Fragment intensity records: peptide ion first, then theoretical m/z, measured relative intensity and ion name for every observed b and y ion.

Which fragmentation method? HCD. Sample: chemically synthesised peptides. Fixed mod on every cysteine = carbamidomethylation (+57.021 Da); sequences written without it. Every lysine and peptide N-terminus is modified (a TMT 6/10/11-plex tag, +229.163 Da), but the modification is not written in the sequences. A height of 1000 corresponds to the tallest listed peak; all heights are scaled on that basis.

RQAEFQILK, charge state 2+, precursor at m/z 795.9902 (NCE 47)
pico 357.708 intens. 121 (b4^2), pico 376.276 intens. 1000 (y1), pico 386.271 intens. 828 (b1), pico 489.360 intens. 500 (y2), pico 495.272 intens. 172 (b6^2), pico 514.330 intens. 121 (b2), pico 585.367 intens. 138 (b3), pico 602.444 intens. 190 (y3),
pico 714.410 intens. 466 (b4), pico 730.502 intens. 52 (y4), pico 861.478 intens. 517 (b5), pico 877.571 intens. 69 (y5), pico 989.537 intens. 138 (b6), pico 1102.621 intens. 69 (b7)

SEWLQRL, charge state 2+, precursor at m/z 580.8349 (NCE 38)
pico 132.102 intens. 190 (y1), pico 288.203 intens. 95 (y2), pico 317.202 intens. 190 (b1), pico 416.262 intens. 95 (y3), pico 446.245 intens. 667 (b2), pico 515.288 intens. 238 (b6^2), pico 529.346 intens. 48 (y4), pico 632.324 intens. 1000 (b3),
pico 715.425 intens. 286 (y5), pico 745.408 intens. 619 (b4), pico 844.468 intens. 95 (y6), pico 873.467 intens. 238 (b5)

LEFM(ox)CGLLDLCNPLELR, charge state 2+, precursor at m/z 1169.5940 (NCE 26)
pico 175.119 intens. 222 (y1), pico 288.203 intens. 333 (y2), pico 343.254 intens. 333 (b1), pico 472.297 intens. 444 (b2), pico 619.365 intens. 222 (b3), pico 627.382 intens. 222 (y5), pico 741.425 intens. 111 (y6), pico 766.401 intens. 111 (b4),
pico 901.456 intens. 111 (y7), pico 1014.540 intens. 1000 (y8), pico 1096.537 intens. 111 (b7), pico 1129.567 intens. 333 (y9), pico 1209.621 intens. 111 (b8), pico 1242.651 intens. 222 (y10), pico 1324.648 intens. 556 (b9), pico 1412.757 intens. 222 (y12),
pico 1572.787 intens. 111 (y13), pico 1711.806 intens. 111 (b12)

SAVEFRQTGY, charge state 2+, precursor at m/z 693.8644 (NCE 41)
pico 182.081 intens. 140 (y1), pico 239.103 intens. 110 (y2), pico 317.202 intens. 220 (b1), pico 388.239 intens. 400 (b2), pico 460.264 intens. 120 (b6^2), pico 468.209 intens. 20 (y4), pico 487.308 intens. 460 (b3), pico 603.327 intens. 50 (b9^2),
pico 616.350 intens. 1000 (b4), pico 624.310 intens. 50 (y5), pico 763.419 intens. 250 (b5), pico 771.378 intens. 390 (y6), pico 900.421 intens. 70 (y7), pico 919.520 intens. 60 (b6), pico 999.489 intens. 70 (y8), pico 1070.526 intens. 150 (y9)

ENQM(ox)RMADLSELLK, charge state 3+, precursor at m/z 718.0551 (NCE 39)
pico 359.213 intens. 222 (b1), pico 376.276 intens. 1000 (y1), pico 452.729 intens. 42 (b5^2), pico 473.256 intens. 153 (b2), pico 489.360 intens. 625 (y2), pico 601.314 intens. 236 (b3), pico 602.444 intens. 333 (y3), pico 611.281 intens. 236 (b8^2),
pico 702.908 intens. 83 (y10^2), pico 731.486 intens. 153 (y4), pico 775.861 intens. 56 (b11^2), pico 818.518 intens. 250 (y5), pico 931.603 intens. 361 (y6), pico 1046.630 intens. 42 (y7), pico 1117.667 intens. 42 (y8), pico 1248.707 intens. 28 (y9)

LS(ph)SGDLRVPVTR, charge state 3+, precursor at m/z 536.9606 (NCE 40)
pico 175.119 intens. 170 (y1), pico 236.648 intens. 30 (y4^2), pico 276.167 intens. 10 (y2), pico 343.254 intens. 50 (b1), pico 364.232 intens. 20 (y6^2), pico 375.235 intens. 10 (y3), pico 420.774 intens. 1000 (y7^2), pico 472.288 intens. 160 (y4),
pico 506.799 intens. 10 (y9^2), pico 519.763 intens. 10 (b7^2), pico 550.315 intens. 20 (y10^2), pico 571.356 intens. 90 (y5), pico 769.333 intens. 30 (b5)

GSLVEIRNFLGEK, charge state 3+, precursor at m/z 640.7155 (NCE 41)
pico 253.163 intens. 198 (y2^2), pico 287.192 intens. 173 (b1), pico 374.224 intens. 259 (b2), pico 376.276 intens. 556 (y1), pico 487.308 intens. 629 (b3), pico 492.806 intens. 210 (b7^2), pico 505.318 intens. 161 (y2), pico 546.822 intens. 62 (y7^2),
pico 549.827 intens. 74 (b8^2), pico 562.340 intens. 926 (y3), pico 586.376 intens. 679 (b4), pico 603.364 intens. 1000 (y8^2), pico 623.361 intens. 37 (b9^2), pico 667.885 intens. 37 (y9^2), pico 675.424 intens. 383 (y4), pico 679.903 intens. 49 (b10^2),
pico 708.414 intens. 37 (b11^2), pico 715.419 intens. 1000 (b5), pico 717.419 intens. 136 (y10^2), pico 772.935 intens. 99 (b12^2), pico 817.477 intens. 37 (y12^2), pico 822.492 intens. 148 (y5), pico 828.503 intens. 136 (b6), pico 936.535 intens. 161 (y6)

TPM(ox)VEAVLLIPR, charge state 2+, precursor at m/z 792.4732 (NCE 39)
pico 175.119 intens. 110 (y1), pico 272.172 intens. 320 (y2), pico 331.218 intens. 1000 (b1), pico 385.256 intens. 80 (y3), pico 498.340 intens. 70 (y4), pico 575.306 intens. 40 (b3), pico 611.424 intens. 80 (y5), pico 627.368 intens. 10 (y11^2),
pico 674.374 intens. 20 (b4), pico 710.492 intens. 50 (y6), pico 781.529 intens. 190 (y7), pico 803.417 intens. 20 (b5), pico 874.454 intens. 60 (b6), pico 910.572 intens. 110 (y8), pico 973.523 intens. 50 (b7), pico 1009.640 intens. 100 (y9),
pico 1086.607 intens. 40 (b8), pico 1199.691 intens. 20 (b9), pico 1253.729 intens. 30 (y11)

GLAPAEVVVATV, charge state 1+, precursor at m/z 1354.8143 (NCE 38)
pico 287.192 intens. 260 (b1), pico 400.276 intens. 740 (b2), pico 471.313 intens. 1000 (b3), pico 568.366 intens. 70 (b4), pico 639.403 intens. 220 (b5), pico 768.445 intens. 940 (b6), pico 867.514 intens. 540 (b7), pico 966.582 intens. 320 (b8),
pico 1065.651 intens. 100 (b9), pico 1136.688 intens. 30 (b10)

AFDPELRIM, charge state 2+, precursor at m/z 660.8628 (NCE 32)
pico 263.142 intens. 10 (y2), pico 301.207 intens. 30 (b1), pico 448.276 intens. 20 (b2), pico 529.795 intens. 90 (b7^2), pico 532.328 intens. 180 (y4), pico 563.303 intens. 650 (b3), pico 586.337 intens. 20 (b8^2), pico 661.370 intens. 1000 (y5),
pico 758.423 intens. 650 (y6), pico 789.398 intens. 150 (b5), pico 902.482 intens. 20 (b6), pico 1020.518 intens. 20 (y8)

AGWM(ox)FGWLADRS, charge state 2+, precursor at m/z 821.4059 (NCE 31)
pico 262.151 intens. 1000 (y2), pico 301.207 intens. 330 (b1), pico 358.229 intens. 200 (b2), pico 377.178 intens. 50 (y3), pico 448.215 intens. 120 (y4), pico 544.308 intens. 220 (b3), pico 561.299 intens. 60 (y5), pico 691.344 intens. 80 (b4),
pico 747.378 intens. 40 (y6), pico 768.885 intens. 230 (b11^2), pico 804.400 intens. 150 (y7), pico 838.412 intens. 80 (b5), pico 895.433 intens. 110 (b6), pico 951.468 intens. 130 (y8), pico 1081.513 intens. 110 (b7), pico 1098.504 intens. 30 (y9),
pico 1194.597 intens. 70 (b8), pico 1265.634 intens. 30 (b9), pico 1284.583 intens. 30 (y10), pico 1341.604 intens. 80 (y11), pico 1380.661 intens. 150 (b10)